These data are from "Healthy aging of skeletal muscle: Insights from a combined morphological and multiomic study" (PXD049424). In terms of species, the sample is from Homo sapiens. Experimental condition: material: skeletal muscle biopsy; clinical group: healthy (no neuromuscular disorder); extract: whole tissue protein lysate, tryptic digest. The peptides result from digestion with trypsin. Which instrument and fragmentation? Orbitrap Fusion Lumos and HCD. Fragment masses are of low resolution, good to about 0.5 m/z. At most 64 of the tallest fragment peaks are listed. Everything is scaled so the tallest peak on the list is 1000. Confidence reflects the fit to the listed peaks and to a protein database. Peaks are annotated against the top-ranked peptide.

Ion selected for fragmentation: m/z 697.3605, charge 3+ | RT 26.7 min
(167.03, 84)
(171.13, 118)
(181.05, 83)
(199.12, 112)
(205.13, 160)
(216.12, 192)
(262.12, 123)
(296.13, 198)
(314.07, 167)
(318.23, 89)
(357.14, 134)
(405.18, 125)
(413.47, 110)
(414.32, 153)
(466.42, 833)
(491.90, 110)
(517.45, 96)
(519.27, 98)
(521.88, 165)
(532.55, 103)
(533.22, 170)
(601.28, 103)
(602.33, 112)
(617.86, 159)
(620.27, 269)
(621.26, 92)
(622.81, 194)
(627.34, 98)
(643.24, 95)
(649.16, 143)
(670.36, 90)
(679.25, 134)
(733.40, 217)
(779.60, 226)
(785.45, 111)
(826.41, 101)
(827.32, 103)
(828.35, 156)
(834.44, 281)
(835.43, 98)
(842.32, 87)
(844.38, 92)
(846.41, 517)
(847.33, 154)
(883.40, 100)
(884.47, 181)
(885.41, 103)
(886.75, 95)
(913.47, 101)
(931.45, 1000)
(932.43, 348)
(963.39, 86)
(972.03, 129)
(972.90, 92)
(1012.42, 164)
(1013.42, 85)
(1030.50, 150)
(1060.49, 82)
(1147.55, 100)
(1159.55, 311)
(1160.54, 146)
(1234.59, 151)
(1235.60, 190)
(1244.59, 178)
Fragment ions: 262.12 [y2+] | 519.27 [y4+] | 620.27 [y5+] | 733.40 [y6+] | 834.44 [y7+] | 931.45 [y8+] | 466.42 [y8++] | 1060.49 [y9+] | 1147.55 [y10+] | 1244.59 [y11+] | 622.81 [y11++] | 779.60 [y14++] | 972.03 [y18++] | 205.13 [b2+] | 318.23 [b3+] | 405.18 [b4+] | 533.22 [b5+] | 846.41 [b8+] | 1030.50 [b10+] | 1159.55 [b11+] | 679.25 [b13++] | 913.47 [y8-H2O+] | 670.36 [b13-H2O++] | 602.33 [y5-H2O+ or a6+] | 621.26 [y5+ 13C] | 835.43 [y7+ 13C] | 847.33 [b8+ 13C] | 932.43 [y8+ 13C] | 1160.54 [b11+ 13C]
Peptide: FGLSKPSEPSEPTITKEDK
Match confidence: 0.99
Modified residues: none
Theoretical neutral mass: 2089.0579 Da
Precursor error: +0.8 ppm
Explained intensity: 60%
Backbone bonds with an ion: 14 of 18
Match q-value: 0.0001
Precursor neutral mass: 2089.060 Da
Residues the ladder does not order: P6-E8, K16-E17, D18-K19